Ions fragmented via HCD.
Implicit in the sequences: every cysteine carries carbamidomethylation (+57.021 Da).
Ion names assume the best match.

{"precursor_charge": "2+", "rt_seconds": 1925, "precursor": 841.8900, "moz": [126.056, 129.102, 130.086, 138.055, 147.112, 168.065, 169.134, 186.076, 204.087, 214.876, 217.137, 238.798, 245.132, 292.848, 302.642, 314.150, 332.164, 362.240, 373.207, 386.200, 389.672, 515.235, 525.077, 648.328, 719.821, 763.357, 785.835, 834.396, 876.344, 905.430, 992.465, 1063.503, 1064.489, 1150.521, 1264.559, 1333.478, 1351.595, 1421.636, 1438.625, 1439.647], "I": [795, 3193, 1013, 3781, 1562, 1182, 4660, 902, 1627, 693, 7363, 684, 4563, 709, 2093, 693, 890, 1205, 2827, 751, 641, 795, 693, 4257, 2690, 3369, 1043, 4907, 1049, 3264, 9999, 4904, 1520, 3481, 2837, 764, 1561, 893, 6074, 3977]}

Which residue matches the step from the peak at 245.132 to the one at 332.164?
Difference 87.032, in line with serine (S) (residue mass 87.032).

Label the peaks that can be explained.
y1 147.112, y3 362.240, y6 648.328, y7 763.357, y8 834.396, y9 905.430, y10 992.465, y11 1063.503, y12 1150.521, y13 1264.559, y14 1351.595, y15 1438.625, y15^2 719.821, b2 245.132, b3 332.164, y1-18 129.102, y1-17 130.086, y15-17 1421.636, b3-18 314.150, b5-18 515.235, a2 217.137

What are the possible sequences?
IMSSNSASAAN[Deamidated]GNDSKK
How sure: 99%
Competing matches: none close

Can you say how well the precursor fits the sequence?
Calc. m/z 841.8861, error +4.6 ppm.

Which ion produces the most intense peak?
At m/z 992.465: y10, corresponding to the last 10 residues (SAANGNDSKK), charge 1+.

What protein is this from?
Polypyrimidine tract-binding protein 1 (PTBP1, P26599), residues 30 to 46.

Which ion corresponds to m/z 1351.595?
The signal at m/z 1351.595 corresponds to y14, namely the last 14 residues (SNSASAANGNDSKK), charge 1+.